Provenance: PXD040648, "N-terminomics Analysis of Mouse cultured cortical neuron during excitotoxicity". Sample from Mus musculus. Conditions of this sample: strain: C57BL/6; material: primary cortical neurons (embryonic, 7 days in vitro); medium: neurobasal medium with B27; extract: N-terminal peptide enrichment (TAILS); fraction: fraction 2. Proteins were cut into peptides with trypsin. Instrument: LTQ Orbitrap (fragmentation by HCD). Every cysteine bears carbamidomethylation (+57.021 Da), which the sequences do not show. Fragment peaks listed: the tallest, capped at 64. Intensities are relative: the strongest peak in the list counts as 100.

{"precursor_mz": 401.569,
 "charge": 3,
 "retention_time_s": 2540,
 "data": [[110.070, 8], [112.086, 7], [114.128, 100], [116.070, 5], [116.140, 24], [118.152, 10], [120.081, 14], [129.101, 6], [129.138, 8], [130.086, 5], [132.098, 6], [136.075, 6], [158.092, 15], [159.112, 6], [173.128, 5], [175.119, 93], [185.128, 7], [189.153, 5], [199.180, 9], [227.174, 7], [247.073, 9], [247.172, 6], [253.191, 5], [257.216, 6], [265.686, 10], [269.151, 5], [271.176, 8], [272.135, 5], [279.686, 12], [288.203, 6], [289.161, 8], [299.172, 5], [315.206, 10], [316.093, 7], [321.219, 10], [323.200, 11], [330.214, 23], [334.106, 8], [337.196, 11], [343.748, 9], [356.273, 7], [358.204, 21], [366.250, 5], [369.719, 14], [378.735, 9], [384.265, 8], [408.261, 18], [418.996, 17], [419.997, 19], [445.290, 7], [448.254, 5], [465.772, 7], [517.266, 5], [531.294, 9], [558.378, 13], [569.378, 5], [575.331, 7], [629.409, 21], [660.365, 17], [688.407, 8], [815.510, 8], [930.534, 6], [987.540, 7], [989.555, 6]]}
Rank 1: [Dimethyl]-LMDSVALK[Dimethyl]GGR
P(correct): 90%
PTMs: dimethylation on the N-terminus and dimethylation on K8
Theoretical neutral mass: 1201.6853 Da
Intensity explained: 48%
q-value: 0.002
Species: Mus musculus
Neutral mass: 1201.685 Da
Order not fixed by the main ion series: S4-V5
Peak annotations: 175.119 [y(1)] | 289.161 [y(3)] | 445.290 [y(4)] | 558.378 [y(5)] | 279.686 [y(5)^2] | 629.409 [y(6)] | 315.206 [y(6)^2] | 815.510 [y(8)] | 408.261 [y(8)^2] | 930.534 [y(9)] | 465.772 [y(9)^2] | 531.294 [y(10)^2] | 158.092 [y(1)-NH3] | 272.135 [y(3)-NH3] | 271.176 [y(5)-NH3^2] | 114.128 [a(1)] | 185.128 [internal AL] | 247.073 [internal MD] | 334.106 [internal MDS] | 112.086 [R-NH3 immonium]